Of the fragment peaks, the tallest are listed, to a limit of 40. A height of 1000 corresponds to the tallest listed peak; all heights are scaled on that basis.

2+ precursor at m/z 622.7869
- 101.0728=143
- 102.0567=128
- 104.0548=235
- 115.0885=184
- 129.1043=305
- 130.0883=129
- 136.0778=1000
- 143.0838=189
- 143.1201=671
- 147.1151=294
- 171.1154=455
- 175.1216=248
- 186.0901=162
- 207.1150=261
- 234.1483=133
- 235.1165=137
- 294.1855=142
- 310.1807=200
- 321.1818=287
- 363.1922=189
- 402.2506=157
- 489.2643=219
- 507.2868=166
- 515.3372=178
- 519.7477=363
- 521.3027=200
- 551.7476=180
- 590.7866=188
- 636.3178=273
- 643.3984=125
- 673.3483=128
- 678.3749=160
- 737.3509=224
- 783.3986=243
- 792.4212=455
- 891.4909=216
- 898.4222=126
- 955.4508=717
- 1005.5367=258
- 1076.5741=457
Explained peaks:
104.0548  immonium M
115.0885  a2
129.1043  y1-18
130.0883  y1-17
143.0838  b2
147.1151  y1
234.1483  y2
321.1818  y3
519.7477  y10-64(2+)
521.3027  y5
551.7476  y10(2+)
590.7866  parent-64(2+)
783.3986  y7
898.4222  y8
955.4508  y9
Rank 1: AAM[Oxidation]GDFDSLSSK
Confidence: 0.99
Modified residues: oxidation on M3 | Formula: C51H81N13O21S | Calculated mass: 1243.5391 Da | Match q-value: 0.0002 | Observed mass: 1243.559 Da

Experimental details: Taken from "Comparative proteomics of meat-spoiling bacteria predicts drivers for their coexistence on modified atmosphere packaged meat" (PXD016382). Sample conditions: material: bacterial cells; medium: meat simulation medium; time: exponential growth phase. Proteins were proteolysed with trypsin. MS2 spectra: HCD, acquired on Q Exactive HF-X.